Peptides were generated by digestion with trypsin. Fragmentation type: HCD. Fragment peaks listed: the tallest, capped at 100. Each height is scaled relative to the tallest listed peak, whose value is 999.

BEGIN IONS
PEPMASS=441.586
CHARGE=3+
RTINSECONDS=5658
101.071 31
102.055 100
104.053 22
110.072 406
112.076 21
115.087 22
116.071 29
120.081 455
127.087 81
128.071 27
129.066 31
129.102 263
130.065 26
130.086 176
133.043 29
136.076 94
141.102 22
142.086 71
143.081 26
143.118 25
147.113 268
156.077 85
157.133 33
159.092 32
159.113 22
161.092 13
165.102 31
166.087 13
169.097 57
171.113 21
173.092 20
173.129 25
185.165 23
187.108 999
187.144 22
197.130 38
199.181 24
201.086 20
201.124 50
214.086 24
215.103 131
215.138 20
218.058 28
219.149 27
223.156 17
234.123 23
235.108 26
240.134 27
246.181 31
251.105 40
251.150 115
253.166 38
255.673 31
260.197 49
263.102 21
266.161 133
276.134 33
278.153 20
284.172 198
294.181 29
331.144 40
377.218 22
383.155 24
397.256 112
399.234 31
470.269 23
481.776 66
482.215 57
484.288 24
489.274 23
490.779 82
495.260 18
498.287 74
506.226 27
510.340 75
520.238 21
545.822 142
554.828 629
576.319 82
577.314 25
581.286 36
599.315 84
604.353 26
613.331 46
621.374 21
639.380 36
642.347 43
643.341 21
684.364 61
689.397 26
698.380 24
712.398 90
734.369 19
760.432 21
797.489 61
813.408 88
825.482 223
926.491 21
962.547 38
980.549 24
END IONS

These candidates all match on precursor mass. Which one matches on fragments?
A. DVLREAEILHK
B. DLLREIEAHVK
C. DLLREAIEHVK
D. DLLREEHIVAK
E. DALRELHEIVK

DVLREAEILHK, candidate A. Count of matched b and y ions: 14 for A, 3 for B, 4 for C, 3 for D and 4 for E.

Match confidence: 99%
What each peak is: 147.11 y1, 284.17 y2, 397.26 y3, 510.34 y4, 255.67 y4^2, 639.38 y5, 498.29 y8^2, 554.83 y9^2, 215.10 b2, 484.29 b4, 613.33 b5, 684.36 b6, 813.41 b7, 926.49 b8, 129.10 y1-18, 130.09 y1-17, 266.16 y2-18, 621.37 y5-18, 545.82 y9-18^2, 187.11 a2, 173.09 int EA-28, 201.09 int EA, 223.16 int LH-28, 251.15 int LH, 399.23 int LRE, 470.27 int LREA, 102.06 E immonium, 110.07 H immonium